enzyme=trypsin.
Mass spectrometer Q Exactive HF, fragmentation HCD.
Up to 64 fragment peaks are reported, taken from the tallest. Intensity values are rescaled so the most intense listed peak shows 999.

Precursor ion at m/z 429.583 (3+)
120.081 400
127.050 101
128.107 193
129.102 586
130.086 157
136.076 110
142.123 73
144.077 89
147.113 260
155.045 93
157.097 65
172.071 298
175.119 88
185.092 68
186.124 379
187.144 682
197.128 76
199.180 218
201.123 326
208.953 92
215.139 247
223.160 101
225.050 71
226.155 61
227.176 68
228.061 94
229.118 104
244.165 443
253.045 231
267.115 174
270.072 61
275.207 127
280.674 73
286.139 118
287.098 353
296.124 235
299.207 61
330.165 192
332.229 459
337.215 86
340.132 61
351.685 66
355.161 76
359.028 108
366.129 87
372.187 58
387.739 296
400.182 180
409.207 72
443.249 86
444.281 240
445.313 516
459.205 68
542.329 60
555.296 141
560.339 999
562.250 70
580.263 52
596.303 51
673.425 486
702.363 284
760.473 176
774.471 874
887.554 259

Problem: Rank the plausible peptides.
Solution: NGDIITIDIGKK
Certainty: 0.99
Also possible: none

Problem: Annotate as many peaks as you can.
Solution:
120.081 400 unknown
127.050 101 unknown
128.107 193 unknown
129.102 586 y1-H2O+
130.086 157 y1-NH3+
136.076 110 unknown
142.123 73 unknown
144.077 89 a2+
147.113 260 y1+
155.045 93 b2-NH3+
157.097 65 unknown
172.071 298 b2+
175.119 88 unknown
185.092 68 unknown
186.124 379 int GK
187.144 682 int IT-CO
197.128 76 int IT-H2O
199.180 218 int II-CO
201.123 326 int DI-CO
208.953 92 unknown
215.139 247 int IT
223.160 101 y4++
225.050 71 unknown
226.155 61 unknown
227.176 68 int II
228.061 94 unknown
229.118 104 int DI
244.165 443 unknown
253.045 231 unknown
267.115 174 unknown
270.072 61 b3-NH3+
275.207 127 y2+
280.674 73 y5++
286.139 118 int GDI
287.098 353 b3+
296.124 235 unknown
299.207 61 int IGK
330.165 192 int TID
332.229 459 y3+
337.215 86 y6++
340.132 61 unknown
351.685 66 unknown
355.161 76 unknown
359.028 108 unknown
366.129 87 unknown
372.187 58 a4+
387.739 296 y7++
400.182 180 b4+
409.207 72 unknown
443.249 86 int DIIT
444.281 240 y8++
445.313 516 y4+
459.205 68 unknown
542.329 60 y5-H2O+
555.296 141 unknown
560.339 999 y5+
562.250 70 unknown
580.263 52 unknown
596.303 51 b6-H2O+
673.425 486 y6+
702.363 284 unknown
760.473 176 unknown
774.471 874 y7+
887.554 259 y8+

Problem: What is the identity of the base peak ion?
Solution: m/z 560.339 is due to y5+, that is, the last 5 residues (DIGKK), charge 1+.

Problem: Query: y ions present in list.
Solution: y1, y2, y3, y4, y5, y6, y7 and y8.

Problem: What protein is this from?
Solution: Dihydroxy-acid dehydratase, chloroplastic (DHAD, Q9LIR4, Arabidopsis thaliana), residues 549 to 560 (other genes whose proteins hold it: 1).

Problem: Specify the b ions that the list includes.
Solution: b2, b3 and b4.